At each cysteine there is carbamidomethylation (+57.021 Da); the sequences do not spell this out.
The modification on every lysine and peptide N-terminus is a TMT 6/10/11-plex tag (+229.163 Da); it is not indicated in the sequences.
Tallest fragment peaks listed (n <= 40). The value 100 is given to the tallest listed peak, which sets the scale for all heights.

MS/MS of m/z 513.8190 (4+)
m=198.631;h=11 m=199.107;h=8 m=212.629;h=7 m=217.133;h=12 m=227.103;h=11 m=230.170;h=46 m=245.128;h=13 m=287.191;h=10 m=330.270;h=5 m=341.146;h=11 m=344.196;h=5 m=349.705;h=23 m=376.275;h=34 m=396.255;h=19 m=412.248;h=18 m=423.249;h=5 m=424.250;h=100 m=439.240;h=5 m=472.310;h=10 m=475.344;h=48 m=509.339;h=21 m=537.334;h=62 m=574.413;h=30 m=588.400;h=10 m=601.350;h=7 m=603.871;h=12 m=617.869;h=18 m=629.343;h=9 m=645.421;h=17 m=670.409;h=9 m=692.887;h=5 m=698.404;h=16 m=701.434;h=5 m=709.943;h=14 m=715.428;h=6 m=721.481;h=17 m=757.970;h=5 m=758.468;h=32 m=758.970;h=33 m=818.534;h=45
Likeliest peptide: GHLPENKPFVVK
Match confidence: confident, 99%
Lower-ranked matches: none found
Modifications: only the fixed ones
Theoretical neutral mass: 2051.2500 Da
Precursor mass error: -1.5 ppm
Explained intensity: 88%
Backbone bonds with an ion: 11 of 11
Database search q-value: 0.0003
Order not shown by the fragments: none
Fragment annotation:
m/z 199.11: internal PE-CO
m/z 212.63: b2²⁺
m/z 217.13: internal PF-CO
m/z 227.10: internal PE
m/z 230.17: cleaved tag
m/z 245.13: internal PF
m/z 287.19: b1
m/z 341.15: internal PEN
m/z 344.20: internal PFV
m/z 376.28: y1
m/z 396.26: a2
m/z 412.25: b7³⁺
m/z 424.25: b2
m/z 439.24: b6²⁺
m/z 472.31: internal NK
m/z 475.34: y2
m/z 509.34: a3
m/z 537.33: b3
m/z 574.41: y3
m/z 588.40: y6²⁺
m/z 601.35: internal ENK
m/z 617.87: b7²⁺
m/z 645.42: y7²⁺
m/z 698.40: internal PENK
m/z 701.43: y8-NH3²⁺
m/z 709.94: y8²⁺
m/z 721.48: y4
m/z 758.47: y9²⁺
m/z 758.97: y9²⁺ M+1
m/z 818.53: y5

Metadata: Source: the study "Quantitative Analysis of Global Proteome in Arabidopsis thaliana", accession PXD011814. This sample is of Arabidopsis thaliana origin. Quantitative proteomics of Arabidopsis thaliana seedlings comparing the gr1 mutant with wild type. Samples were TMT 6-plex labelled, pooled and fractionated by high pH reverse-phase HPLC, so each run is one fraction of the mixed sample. Conditions of this sample: material: seedling. Proteins were cut into peptides with trypsin. These are HCD spectra acquired on Q Exactive.